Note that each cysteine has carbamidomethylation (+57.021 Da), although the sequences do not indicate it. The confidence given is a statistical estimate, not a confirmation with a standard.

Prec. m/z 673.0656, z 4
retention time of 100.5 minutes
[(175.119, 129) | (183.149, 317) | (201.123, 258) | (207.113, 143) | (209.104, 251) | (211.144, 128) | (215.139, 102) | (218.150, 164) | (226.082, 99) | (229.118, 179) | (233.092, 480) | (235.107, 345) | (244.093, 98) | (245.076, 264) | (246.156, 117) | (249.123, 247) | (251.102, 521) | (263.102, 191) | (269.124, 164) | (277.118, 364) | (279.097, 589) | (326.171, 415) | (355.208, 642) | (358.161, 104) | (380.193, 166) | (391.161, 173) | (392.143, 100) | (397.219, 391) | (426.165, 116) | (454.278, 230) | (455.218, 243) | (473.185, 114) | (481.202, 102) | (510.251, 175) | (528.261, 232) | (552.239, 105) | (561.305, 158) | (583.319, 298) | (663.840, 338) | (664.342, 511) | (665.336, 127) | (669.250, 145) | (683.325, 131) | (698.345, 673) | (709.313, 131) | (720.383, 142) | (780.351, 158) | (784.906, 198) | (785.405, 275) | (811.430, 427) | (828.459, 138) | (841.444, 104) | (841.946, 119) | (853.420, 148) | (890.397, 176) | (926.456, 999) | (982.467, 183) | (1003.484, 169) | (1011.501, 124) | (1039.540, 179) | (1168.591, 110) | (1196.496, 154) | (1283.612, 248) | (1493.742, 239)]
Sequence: YDFENPGNKMPIDEIDLDEVHAK
Confidence in the match: 99%
Also possible: none in contention
Mods: none; Formula: C118H177N29O41S; Source protein: Sulfotransferase family protein (SPO3318, Q5LN94); Protein positions: 247-269; Order taken from the database: Y1-D2, E4-N5, P6-M10, P11-I12, A22-K23
Interpreted peaks:
218.15	y2
355.21	y3
454.28	y4
583.32	y5
698.35	y6
811.43	y7
926.46	y8
1039.54	y9
1168.59	y10
1283.61	y11
1493.74	y13
279.10	b2
426.17	b3
669.25	b5
1196.50	b10
201.12	y2-NH3
455.22	y8-NH3^2
251.10	a2
183.15	internal-PI-CO
209.10	internal-HA
211.14	internal-PI
226.08	internal-EN-H2O
229.12	internal-ID
235.11	internal-DF-CO
244.09	internal-EN
245.08	internal-DE
249.12	internal-FE-CO
263.10	internal-DF
269.12	internal-NPG
277.12	internal-FE
326.17	internal-PID
358.16	internal-IDE
391.16	internal-FEN
392.14	internal-DFE
397.22	internal-PGNK
473.19	internal-DEID
481.20	internal-DEVH
528.26	internal-PGNKM
683.33	internal-PIDEID

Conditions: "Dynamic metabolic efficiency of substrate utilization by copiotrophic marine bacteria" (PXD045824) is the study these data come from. Species in the dataset: Alteromonas macleodii and Ruegeria pomeroyi DSS-3. Recorded for this sample: strain: DSS-3; material: cells; medium: acetate. The sample was digested using trypsin. Spectra were acquired on Orbitrap Fusion.